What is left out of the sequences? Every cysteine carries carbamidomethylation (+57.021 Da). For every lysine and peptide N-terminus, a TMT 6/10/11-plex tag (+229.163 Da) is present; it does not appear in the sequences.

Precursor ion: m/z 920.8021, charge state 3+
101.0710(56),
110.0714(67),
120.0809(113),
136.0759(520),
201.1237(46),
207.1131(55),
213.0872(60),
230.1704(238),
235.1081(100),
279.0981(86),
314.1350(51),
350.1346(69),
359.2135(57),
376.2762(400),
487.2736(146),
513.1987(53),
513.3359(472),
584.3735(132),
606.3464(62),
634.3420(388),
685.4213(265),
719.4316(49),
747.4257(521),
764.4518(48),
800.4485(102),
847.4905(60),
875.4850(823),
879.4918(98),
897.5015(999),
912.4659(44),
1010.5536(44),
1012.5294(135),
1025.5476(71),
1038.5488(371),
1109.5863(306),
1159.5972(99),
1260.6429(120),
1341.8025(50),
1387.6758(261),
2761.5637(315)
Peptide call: EQFLQYAYDITFDPDTAHK [high]
Elemental formula: C122[13C]8H188N26[15N]2O38
Calculated mass: 2759.3848 Da
Species: Homo sapiens
Observed mass: 2759.384 Da
Assignments:
376.2762: y1
513.3359: y2
584.3735: y3
685.4213: y4
800.4485: y5
897.5015: y6
1012.5294: y7
1159.5972: y8
1260.6429: y9
359.2135: b1
487.2736: b2
634.3420: b3
747.4257: b4
875.4850: b5
1038.5488: b6
1109.5863: b7
1387.6758: b9
879.4918: y6-H2O
606.3464: a3
719.4316: a4
847.4905: a5
1010.5536: a6
207.1131: internal YA-CO
213.0872: internal DP
235.1081: internal YA
279.0981: internal YD
314.1350: internal PDT
350.1346: internal AYD
513.1987: internal YAYD
101.0710: imm. Q
110.0714: imm. H
120.0809: imm. F
136.0759: imm. Y
230.1704: intact tag

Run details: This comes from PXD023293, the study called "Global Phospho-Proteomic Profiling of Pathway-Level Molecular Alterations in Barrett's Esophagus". This sample is of Homo sapiens origin. The sample: material: esophageal biopsy; multiplexed: Barrett's esophagus, paired adjacent normal and non-Barrett's control biopsies. For digestion, trypsin was used. Recorded on Q Exactive HF-X. The peak lists were processed by MaxQuant, which moves fragments of known charge to their 1+ m/z.